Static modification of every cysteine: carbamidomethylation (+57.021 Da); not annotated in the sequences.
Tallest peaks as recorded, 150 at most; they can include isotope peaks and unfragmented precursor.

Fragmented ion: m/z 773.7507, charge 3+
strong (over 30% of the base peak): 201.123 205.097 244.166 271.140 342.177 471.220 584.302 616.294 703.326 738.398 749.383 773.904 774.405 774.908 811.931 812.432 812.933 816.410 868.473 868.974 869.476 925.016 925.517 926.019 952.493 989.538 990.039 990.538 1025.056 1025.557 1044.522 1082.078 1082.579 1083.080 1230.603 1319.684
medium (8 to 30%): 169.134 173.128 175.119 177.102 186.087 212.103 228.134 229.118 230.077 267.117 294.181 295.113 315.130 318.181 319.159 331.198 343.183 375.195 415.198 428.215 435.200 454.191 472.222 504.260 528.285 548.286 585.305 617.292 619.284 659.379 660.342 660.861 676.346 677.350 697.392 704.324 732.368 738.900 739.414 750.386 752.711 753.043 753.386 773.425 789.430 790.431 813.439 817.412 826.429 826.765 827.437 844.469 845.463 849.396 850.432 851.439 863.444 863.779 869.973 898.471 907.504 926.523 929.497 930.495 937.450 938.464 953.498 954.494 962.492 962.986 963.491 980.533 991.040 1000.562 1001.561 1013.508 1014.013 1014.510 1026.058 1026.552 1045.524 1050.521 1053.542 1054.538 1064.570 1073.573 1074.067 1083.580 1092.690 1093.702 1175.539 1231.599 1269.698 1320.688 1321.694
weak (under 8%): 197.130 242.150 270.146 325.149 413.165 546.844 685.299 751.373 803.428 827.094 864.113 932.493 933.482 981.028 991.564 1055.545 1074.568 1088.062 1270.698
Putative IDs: {"(+43.01)-INAELLFRPTALSTPSFSSPK": "99%"}
Modified residues: carbamylation on the N-terminus
Molecular formula: C105H167N27O32
Monoisotopic mass: 2318.2270 Da
Precursor error: +1.4 ppm
Intensity explained: 55%
Protein: MORC family CW-type zinc finger protein 3 (MORC3, Q14149)
Residues: 485-505
Neutral mass: 2318.230 Da
Order not fixed by the main ion series: P9-A11, L12-S13, P15-S18, P20-K21
Ions assigned:
- 173.13: int. LS-CO
- 186.09: int. NA
- 201.12: int. LS
- 244.17: y2
- 270.15: int. PTA
- 271.14: b2
- 315.13: int. NAE
- 325.15: b3-NH3
- 331.20: y3
- 342.18: b3
- 343.18: b3 13C
- 375.20: y7++
- 428.22: int. NAEL
- 454.19: b4-NH3
- 471.22: b4
- 472.22: b4 13C
- 584.30: b5
- 585.31: b5 13C
- 660.34: y13++
- 697.39: b6
- 738.40: y14++
- 738.90: y14++ 13C
- 749.38: y7
- 750.39: y7 13C
- 811.93: y15++
- 812.43: y15++ 13C
- 812.93: y15++ 13C2
- 813.44: y15++ 13C3
- 850.43: y8
- 851.44: y8 13C
- 868.47: y16++
- 868.97: y16++ 13C
- 869.48: y16++ 13C2
- 869.97: y16++ 13C3
- 925.02: y17++
- 925.52: y17++ 13C
- 926.02: y17++ 13C2
- 926.52: y17++ 13C3
- 980.53: y18-H2O++
- 981.03: y18-H2O++ 13C
- 989.54: y18++
- 990.04: y18++ 13C
- 990.54: y18++ 13C2
- 991.04: y18++ 13C3
- 1000.56: b8
- 1001.56: b8 13C
- 1025.06: y19++
- 1025.56: y19++ 13C
- 1026.06: y19++ 13C2
- 1026.55: y19++ 13C3
- 1073.57: y20-NH3++
- 1074.07: y20-NH3++ 13C
- 1074.57: y20-NH3++ 13C2
- 1082.08: y20++
- 1082.58: y20++ 13C
- 1083.08: y20++ 13C2
- 1083.58: y20++ 13C3
- 1269.70: b11
- 1270.70: b11 13C
- 1319.68: y13
- 1320.69: y13 13C
- 1321.69: y13 13C2
Likely interfering peptide: GFIWDLISPAENGK/2 at m/z 773.90, with b2 205.10, b3 318.18, b4 504.26, b5 619.28, b6 732.37, b8 932.49

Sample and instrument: The sample was prepared from Homo sapiens. Conditions of this sample: strain: U2OS; treatment: hydroxyurea; time: 24 h; extract: His10-SUMO-2 conjugate purification (denaturing). Cleaved with trypsin. Method used for fragmentation: HCD.